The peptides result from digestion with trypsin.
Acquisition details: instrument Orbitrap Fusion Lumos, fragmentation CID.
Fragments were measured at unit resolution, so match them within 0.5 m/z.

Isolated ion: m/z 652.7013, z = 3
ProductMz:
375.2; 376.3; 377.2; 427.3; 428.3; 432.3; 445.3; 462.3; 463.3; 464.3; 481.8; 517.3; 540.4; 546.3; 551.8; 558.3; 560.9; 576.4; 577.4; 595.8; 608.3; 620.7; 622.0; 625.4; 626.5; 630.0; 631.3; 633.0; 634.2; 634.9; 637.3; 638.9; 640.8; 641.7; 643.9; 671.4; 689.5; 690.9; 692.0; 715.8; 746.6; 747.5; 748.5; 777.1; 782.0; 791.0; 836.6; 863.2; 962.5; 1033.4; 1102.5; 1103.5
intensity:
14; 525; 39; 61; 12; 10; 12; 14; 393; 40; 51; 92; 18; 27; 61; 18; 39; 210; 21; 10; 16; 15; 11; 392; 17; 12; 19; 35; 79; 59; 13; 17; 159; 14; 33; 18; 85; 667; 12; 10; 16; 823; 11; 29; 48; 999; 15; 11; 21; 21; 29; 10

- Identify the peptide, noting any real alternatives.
  (+229.16)-SAAQM(+15.99)EVASFLLSK(+229.16)
Confidence in the match: 0.99
Other possibilities: none in contention

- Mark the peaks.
  b13²⁺ 791.0 | b12²⁺ 747.5 | b11²⁺ 690.9 | y1 376.3 | y2 463.3 | b10-H2O²⁺ 625.4 | y3 576.4 | b8²⁺ 517.3 | y4 689.5 | b10²⁺ 634.2 | b9-H2O²⁺ 551.8 | b7²⁺ 481.8 | b13-H2O²⁺ 782.0 | y2 isotope 464.3 | y1 isotope 377.2 | b9²⁺ 560.9 | b9-H2O 1102.5 | y3 isotope 577.4 | b7 962.5 | b8 1033.4 | b9-H2O isotope 1103.5

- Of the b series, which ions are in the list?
  b7, b8, b9, b10, b11, b12 and b13.

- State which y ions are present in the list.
  y1, y2, y3 and y4.

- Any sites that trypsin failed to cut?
  No missed sites.